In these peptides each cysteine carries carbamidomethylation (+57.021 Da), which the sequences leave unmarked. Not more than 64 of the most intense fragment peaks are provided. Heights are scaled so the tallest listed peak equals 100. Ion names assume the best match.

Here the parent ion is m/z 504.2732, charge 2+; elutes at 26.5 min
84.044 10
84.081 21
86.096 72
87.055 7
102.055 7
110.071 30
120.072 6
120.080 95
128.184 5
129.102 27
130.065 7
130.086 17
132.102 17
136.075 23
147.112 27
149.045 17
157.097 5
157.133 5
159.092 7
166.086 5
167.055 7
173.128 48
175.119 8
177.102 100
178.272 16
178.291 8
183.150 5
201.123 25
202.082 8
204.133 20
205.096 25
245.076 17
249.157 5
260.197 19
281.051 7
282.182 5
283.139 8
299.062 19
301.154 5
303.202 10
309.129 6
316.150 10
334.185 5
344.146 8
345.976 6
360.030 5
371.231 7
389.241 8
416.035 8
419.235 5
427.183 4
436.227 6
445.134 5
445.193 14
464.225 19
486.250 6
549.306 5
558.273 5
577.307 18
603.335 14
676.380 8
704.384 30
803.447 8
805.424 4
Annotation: 147.11 y1 +K | 260.20 y2 +L | 389.24 y3 +E | 603.34 y5 +VD | 704.38 y6 +T | 803.45 y7 +V | 205.10 b2 +GF | 129.10 y1-H2O | 130.09 y1-NH3 | 371.23 y3-H2O | 486.25 y4-H2O | 177.10 a2 | 173.13 internal VT-CO | 201.12 internal VT | 245.08 internal DE | 316.15 internal TVD | 344.15 internal VDE | 445.19 internal TVDE | 84.04 Imm-E-H2O | 84.08 Imm-K-NH3 | 86.10 Imm-L/I | 102.06 Imm-E | 120.08 Imm-F
Candidate: GFVTVDELK, probability 99%
PTMs: none
Chemical formula: C46H74N10O15
Monoisotopic mass: 1006.5335 Da
Precursor mass error: -1.7 ppm
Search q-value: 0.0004
Termini: one end was not made by the enzyme
Order taken from the database: G1-F2, V5-D6

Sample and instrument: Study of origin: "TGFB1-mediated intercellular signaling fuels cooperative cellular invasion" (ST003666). The sample comes from Homo sapiens. Sample details: material: conditioned medium; strain: leader subpopulation. For digestion, trypsin was used. Setup: Thermo Orbitrap Fusion Lumos Tribrid, HCD.